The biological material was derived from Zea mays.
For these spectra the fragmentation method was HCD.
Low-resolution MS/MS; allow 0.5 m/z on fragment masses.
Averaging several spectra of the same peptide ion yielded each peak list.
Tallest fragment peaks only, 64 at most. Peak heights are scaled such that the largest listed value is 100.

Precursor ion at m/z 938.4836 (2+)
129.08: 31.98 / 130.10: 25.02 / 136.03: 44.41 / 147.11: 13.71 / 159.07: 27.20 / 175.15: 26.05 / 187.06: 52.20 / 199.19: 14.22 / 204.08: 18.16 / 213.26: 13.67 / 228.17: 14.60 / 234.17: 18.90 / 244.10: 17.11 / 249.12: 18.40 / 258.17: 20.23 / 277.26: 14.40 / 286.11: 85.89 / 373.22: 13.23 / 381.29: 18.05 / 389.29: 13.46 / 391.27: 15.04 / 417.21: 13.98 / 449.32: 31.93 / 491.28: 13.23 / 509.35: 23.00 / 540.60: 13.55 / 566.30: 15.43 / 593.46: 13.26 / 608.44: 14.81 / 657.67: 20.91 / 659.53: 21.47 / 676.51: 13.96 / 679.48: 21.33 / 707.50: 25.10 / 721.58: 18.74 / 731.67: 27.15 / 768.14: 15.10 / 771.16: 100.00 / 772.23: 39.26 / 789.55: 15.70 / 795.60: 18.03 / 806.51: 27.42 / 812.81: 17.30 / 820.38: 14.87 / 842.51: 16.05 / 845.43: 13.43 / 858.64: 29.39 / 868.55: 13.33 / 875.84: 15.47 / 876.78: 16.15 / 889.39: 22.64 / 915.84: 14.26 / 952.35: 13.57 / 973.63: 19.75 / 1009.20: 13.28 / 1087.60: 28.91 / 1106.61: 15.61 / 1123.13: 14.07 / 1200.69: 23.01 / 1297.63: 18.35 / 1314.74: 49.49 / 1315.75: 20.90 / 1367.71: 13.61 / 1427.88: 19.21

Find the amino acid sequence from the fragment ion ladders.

The 2+ precursor ion, m/z 938.4836, has neutral mass 1874.953 Da.

y series from the C-terminal end, starting value H2O + H+ (19.018):
y1 147.11: +128.09 = K/Q
y2 234.17: +87.06 = S
y3 381.29: +147.12 = F
y4 509.35: +128.06 = K/Q
y5 608.44: +99.09 = V
y6 721.58: +113.14 = L/I
y7 858.64: +137.06 = H
y8 973.63: +114.99 = D
y9 1087.60: +113.97 = N
y10 1200.69: +113.09 = L/I
y11 1314.74: +114.05 = N
y12 1427.88: +113.14 = L/I
From the final y ion to the whole peptide (MH+): 448.08 = a gap of unknown composition

Reading the b ions from the N-terminus, with a proton (1.007) as the start:
b ion 187.06: +186.05 = possibly W, or A + D, or E + G, or S + V
b ion 286.11: +99.05 = V
b ion 449.32: +163.21 = Y
b ion 676.51: +227.19 = possibly A + R, or K/Q + V, or L/I + N
b ion 789.55: +113.04 = L/I
b ion 1367.71: +578.16 = a gap of unknown composition

Sequence with mass gaps: [gap 186.05]VYLNLNDHLV(K/Q)FS(K/Q). L = Leu or Ile.

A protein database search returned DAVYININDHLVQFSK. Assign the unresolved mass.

186.05 Da is DA, whose residues add up to 186.064.
Calculated mass 1874.953 Da; observed 1874.953 Da.

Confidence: 99%
Peak identities:
y1	147.11
y2	234.17
y3	381.29
y4	509.35
y5	608.44
y6	721.58
y7	858.64
y8	973.63
y9	1087.60
y10	1200.69
y11	1314.74
y12	1427.88
y14^2	845.43
b2	187.06
b3	286.11
b4	449.32
b6	676.51
b7	789.55
b12	1367.71
y1-H2O	129.08
y4-H2O	491.28
y11-NH3	1297.63
b6-NH3	659.53
a2	159.07
a3	258.17
imm Y	136.03
y11 13C	1315.75